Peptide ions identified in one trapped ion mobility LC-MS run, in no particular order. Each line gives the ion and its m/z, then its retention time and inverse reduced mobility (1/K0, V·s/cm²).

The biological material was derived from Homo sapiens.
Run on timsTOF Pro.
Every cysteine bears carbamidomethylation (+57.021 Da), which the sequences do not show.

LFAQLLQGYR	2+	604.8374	70.1	0.905
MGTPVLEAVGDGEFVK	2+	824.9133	72.4	1.091
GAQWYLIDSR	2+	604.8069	59.5	0.920
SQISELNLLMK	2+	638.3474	69.2	0.942
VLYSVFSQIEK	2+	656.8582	67.6	0.995
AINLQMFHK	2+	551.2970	47.3	0.883
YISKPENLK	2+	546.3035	21.9	0.895
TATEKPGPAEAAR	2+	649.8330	13.9	0.926
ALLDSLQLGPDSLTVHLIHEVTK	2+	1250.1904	94.7	1.331
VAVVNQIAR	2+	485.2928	34.8	0.825
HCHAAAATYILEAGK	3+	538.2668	33.7	0.824
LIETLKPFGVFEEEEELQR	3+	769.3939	80.9	0.930
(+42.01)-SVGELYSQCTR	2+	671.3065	52.9	0.985
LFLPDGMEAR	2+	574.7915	59.9	0.899
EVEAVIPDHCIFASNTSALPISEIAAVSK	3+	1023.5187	90.1	1.045
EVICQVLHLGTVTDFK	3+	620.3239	75.4	0.879
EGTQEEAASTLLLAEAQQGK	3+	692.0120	64.3	0.997
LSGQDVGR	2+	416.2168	16.1	0.773
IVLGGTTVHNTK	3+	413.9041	25.7	0.767
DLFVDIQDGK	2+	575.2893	62.6	0.903
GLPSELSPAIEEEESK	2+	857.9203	57.8	1.061
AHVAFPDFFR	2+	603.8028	65.5	0.916
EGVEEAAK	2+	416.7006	7.3	0.763
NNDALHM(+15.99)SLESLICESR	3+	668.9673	66.9	0.857
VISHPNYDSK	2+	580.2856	18.0	0.922
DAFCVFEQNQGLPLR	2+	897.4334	79.7	1.095
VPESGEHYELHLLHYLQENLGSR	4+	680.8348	73.1	0.907
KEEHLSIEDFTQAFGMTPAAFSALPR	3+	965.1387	96.8	1.074
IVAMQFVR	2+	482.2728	51.7	0.820
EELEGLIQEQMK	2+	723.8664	63.1	1.006
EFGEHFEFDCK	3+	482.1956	48.6	0.819
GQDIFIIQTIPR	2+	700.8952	74.8	0.989
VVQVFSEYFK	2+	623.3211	67.8	0.963
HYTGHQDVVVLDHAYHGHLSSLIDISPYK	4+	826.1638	61.8	0.995
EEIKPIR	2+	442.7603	19.0	0.815
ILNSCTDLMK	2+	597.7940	43.7	0.923
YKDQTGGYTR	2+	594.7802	11.2	0.882
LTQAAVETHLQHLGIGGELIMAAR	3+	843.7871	72.4	1.134
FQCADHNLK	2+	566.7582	17.8	0.892
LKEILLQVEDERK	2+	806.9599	44.2	1.097
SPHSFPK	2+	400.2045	3.7	0.788
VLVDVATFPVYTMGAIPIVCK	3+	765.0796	102.8	1.041
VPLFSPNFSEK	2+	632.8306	61.6	0.969
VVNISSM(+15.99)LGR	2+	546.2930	40.8	0.864
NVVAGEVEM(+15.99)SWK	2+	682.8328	46.1	0.990
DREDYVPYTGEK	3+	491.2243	34.6	0.820
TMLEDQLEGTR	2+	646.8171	45.4	0.924
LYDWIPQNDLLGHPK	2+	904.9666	71.2	1.154
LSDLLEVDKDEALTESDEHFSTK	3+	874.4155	62.9	1.097
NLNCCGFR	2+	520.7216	28.0	0.825
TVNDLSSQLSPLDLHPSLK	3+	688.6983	70.3	0.918
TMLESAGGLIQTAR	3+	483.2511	59.2	0.817